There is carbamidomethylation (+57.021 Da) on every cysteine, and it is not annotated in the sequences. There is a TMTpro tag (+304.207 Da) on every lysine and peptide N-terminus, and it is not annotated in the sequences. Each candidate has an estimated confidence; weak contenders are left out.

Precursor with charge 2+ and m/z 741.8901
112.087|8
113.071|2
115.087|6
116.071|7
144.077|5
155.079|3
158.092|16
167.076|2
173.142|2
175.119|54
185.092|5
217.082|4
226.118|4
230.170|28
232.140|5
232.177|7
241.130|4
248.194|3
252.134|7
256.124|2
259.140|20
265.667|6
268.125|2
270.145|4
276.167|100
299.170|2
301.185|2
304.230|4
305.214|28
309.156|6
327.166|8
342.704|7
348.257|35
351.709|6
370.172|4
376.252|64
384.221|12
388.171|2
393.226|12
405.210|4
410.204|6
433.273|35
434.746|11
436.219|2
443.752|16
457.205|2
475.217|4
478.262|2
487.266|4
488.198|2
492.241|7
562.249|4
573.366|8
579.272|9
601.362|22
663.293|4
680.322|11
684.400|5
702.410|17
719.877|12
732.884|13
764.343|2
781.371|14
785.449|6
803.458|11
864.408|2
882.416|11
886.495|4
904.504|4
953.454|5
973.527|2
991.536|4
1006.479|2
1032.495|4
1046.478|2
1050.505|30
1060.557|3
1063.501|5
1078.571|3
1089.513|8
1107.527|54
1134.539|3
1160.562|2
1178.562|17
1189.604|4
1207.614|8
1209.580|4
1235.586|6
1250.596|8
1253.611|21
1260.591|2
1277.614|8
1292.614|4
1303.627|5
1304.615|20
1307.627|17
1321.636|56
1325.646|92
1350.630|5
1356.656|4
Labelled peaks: imm(R-17) 112.087, y1-17 158.092, y1 175.119, int SE 217.082, int GPA 226.118, int PAT-18 252.134, y2-17 259.140, int PAT 270.145, y2 276.167, cleaved tag 305.214, int GPAT 327.166, a1 348.257, b1 376.252, y3 405.210, b2 433.273, y4-17 475.217, y4 492.241, y5-17 562.249, a4 573.366, y5 579.272, b4 601.362, y6-17 663.293, y6 680.322, b5-18 684.400, b5 702.410, precursor-18(2+) 732.884, y7-17 764.343, y7 781.371, b6-18 785.449, b6 803.458, y8-18 864.408, y8 882.416, b7-18 886.495, b7 904.504, y9 953.454, b8-18 973.527, b8 991.536, y10-18 1032.495, y10 1050.505, b9-18 1060.557, b9 1078.571, y11-18 1089.513, y11 1107.527, b10-18 1189.604, b10 1207.614
Assignment: AGPATTTSSETR
Confidence in the match: high
Modifications: only the fixed ones; Elemental formula: C54[13C]7H104N16[15N]2O24; Matched intensity: 58%; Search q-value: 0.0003; Protein match: Biorientation of chromosomes in cell division protein 1-like 1 (BOD1L1, Q8NFC6); Residues: 1535-1546; Species: Homo sapiens; Precursor neutral mass: 1481.766 Da; Order taken from the database: none

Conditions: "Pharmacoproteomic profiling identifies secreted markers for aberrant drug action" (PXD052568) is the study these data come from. The material is from Homo sapiens. Sample conditions: strain: HepaRG. The digest was prepared with trypsin.